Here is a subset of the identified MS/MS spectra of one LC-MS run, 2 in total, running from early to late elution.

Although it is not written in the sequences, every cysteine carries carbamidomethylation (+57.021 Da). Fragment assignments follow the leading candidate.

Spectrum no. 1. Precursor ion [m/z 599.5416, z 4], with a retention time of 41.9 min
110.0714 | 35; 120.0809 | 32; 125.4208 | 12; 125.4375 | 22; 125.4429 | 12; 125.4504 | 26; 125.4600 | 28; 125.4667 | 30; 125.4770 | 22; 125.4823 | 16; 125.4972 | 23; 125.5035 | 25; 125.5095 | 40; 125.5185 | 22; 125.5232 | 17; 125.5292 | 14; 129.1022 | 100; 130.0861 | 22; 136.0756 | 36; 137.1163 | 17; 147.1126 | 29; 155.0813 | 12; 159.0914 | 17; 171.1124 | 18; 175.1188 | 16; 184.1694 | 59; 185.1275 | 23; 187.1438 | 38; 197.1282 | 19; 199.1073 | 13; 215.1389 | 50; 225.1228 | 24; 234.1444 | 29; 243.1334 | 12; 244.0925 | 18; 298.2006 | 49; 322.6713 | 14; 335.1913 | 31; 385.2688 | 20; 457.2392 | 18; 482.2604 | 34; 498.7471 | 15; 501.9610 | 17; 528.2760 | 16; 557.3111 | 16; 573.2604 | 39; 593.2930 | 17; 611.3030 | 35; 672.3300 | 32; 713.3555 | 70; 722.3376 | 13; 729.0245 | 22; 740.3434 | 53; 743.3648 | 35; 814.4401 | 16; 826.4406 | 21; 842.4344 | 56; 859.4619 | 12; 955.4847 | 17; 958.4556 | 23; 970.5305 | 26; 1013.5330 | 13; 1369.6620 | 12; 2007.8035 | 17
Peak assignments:
147.1126 y1 +K
234.1444 y2 +S
335.1913 y3 +T
482.2604 y4 +F
611.3030 y5 +E
740.3434 y6 +E
573.2604 b5
672.3300 b6 +V
743.3648 b7 +A
842.4344 b8 +V
970.5305 b9 +K
129.1022 y1-H2O
130.0861 y1-NH3
593.2930 y5-H2O
722.3376 y6-H2O
814.4401 a8
120.0809 immonium F
Call: ADRETVAVKPTENNEEEFTSK with an M+1 precursor
Confidence in the match: high

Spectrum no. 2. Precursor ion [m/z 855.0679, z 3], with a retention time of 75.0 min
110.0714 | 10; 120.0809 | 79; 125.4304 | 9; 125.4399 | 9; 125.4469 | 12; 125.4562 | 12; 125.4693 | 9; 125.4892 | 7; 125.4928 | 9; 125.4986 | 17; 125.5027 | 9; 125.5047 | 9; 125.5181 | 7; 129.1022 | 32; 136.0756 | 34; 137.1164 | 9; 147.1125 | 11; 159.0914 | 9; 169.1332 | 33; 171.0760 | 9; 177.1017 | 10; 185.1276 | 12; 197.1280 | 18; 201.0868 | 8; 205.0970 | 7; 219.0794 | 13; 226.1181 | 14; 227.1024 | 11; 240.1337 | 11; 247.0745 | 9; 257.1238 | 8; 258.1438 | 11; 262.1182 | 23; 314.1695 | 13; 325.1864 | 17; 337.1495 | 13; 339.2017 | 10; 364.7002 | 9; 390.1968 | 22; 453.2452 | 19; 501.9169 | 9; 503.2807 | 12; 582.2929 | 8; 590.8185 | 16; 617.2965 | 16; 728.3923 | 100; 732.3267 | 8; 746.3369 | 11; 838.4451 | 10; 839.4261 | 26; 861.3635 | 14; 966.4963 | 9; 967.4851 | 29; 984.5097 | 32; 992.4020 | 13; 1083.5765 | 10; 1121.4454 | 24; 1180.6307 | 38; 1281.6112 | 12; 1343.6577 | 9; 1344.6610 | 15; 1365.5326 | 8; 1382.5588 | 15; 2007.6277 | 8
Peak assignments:
147.1125 y1 +K
390.1968 y3 +NE
503.2807 y4 +L
728.3923 y6 +PQ
364.7002 y6^2
984.5097 y8 +QQ
1083.5765 y9 +V
1180.6307 y10 +P
590.8185 y10^2
247.0745 b2 +DM
617.2965 b5 +EKL
732.3267 b6 +D
861.3635 b7 +E
992.4020 b8 +M
1121.4454 b9 +E
1382.5588 b11 +FN
129.1022 y1-H2O
258.1438 y2-H2O
838.4451 y7-H2O
839.4261 y7-NH3
966.4963 y8-H2O
967.4851 y8-NH3
1365.5326 b11-NH3
219.0794 a2
169.1332 int. PV-CO
197.1280 int. PV
226.1181 int. QP
257.1238 int. QQ
262.1182 int. FN
325.1864 int. PVQ
339.2017 int. PQL
453.2452 int. PVQQ
120.0809 immonium F
Call: DMEKLDEMEFNPVQQPQLNEK with an M+1 precursor
Confidence in the match: high

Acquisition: Source species: Homo sapiens. Experimental condition: material: Burkitt lymphoma cells; extract: whole proteome; method: Q Exactive LC-MS/MS. The proteins underwent trypsin digestion. Dissociation method: HCD.